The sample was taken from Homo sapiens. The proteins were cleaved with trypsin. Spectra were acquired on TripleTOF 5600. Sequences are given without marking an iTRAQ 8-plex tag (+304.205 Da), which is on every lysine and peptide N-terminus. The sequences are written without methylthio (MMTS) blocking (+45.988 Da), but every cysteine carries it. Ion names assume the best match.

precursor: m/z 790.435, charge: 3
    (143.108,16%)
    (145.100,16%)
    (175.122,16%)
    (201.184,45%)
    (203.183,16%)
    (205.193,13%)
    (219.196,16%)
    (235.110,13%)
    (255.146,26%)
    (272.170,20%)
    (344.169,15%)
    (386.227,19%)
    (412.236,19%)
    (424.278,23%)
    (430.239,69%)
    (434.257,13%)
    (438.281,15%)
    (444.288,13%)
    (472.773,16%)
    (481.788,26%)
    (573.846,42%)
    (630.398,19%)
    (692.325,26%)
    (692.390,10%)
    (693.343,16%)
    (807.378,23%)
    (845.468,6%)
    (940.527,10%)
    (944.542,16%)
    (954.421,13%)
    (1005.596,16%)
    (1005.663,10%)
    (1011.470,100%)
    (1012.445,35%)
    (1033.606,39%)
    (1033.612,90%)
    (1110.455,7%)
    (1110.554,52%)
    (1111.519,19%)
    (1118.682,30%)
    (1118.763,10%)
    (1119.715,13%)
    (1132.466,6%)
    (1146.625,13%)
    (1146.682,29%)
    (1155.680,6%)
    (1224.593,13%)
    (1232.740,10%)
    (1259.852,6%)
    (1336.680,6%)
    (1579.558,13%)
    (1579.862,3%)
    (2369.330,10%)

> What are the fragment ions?
y9 (1011.470), b7 (1033.612), y4 (430.239), b8²⁺ (573.846), b8 (1146.682), b6²⁺ (481.788), y6 (692.325), y2-NH3 (255.146), y7 (807.378), y2 (272.170), y4-H2O (412.236), b9²⁺ (630.398), y1 (175.122), b5²⁺ (438.281), y8 (954.421), y12 (1336.680)

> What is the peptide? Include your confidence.
RPFGISALIVGFDFDGTPR, confident, 99%

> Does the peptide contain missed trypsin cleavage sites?
No site was missed.